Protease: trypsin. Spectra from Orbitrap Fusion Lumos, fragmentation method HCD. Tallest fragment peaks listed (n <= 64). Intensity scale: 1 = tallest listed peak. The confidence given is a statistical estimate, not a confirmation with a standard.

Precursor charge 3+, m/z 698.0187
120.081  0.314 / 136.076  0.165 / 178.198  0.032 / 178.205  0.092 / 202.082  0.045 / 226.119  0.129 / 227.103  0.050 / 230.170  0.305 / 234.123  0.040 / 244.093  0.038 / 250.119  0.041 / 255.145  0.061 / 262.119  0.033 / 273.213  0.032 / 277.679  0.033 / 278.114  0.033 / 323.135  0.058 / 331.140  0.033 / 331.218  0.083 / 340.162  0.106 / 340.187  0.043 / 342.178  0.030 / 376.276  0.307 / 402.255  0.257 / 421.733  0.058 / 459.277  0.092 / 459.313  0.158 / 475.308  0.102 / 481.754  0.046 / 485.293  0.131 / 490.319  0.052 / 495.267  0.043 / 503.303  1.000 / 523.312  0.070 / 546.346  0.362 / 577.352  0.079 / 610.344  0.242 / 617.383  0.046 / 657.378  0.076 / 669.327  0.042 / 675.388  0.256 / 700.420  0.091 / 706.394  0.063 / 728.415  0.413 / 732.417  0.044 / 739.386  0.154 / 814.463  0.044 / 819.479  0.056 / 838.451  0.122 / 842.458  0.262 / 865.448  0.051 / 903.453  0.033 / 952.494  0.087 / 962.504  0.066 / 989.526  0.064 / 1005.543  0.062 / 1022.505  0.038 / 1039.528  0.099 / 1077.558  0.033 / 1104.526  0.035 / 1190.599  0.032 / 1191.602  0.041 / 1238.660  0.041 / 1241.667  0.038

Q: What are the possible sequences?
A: [TMT6plex]-TATPQNFSNYESM[Oxidation]K[TMT6plex]
Conf.: near certain

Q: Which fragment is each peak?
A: 120.081 immonium F, 136.076 immonium Y, 202.082 internal SN, 226.119 internal PQ, 230.170 cleaved tag, 234.123 internal NF-CO, 250.119 internal NY-CO, 262.119 internal NF, 278.114 internal NY, 331.218 b1, 340.162 internal PQN, 376.276 y1, 402.255 b2, 459.313 y2-CH4SO, 475.308 a3, 485.293 b3-H2O, 503.303 b3, 523.312 y2, 546.346 y3-CH4SO, 610.344 y3, 675.388 y4-CH4SO, 700.420 a5, 728.415 b5, 739.386 y4, 814.463 a6, 838.451 y5-CH4SO, 842.458 b6, 952.494 y6-CH4SO, 989.526 b7, 1039.528 y7-CH4SO, 1190.599 b9, 1191.602 b9 iso1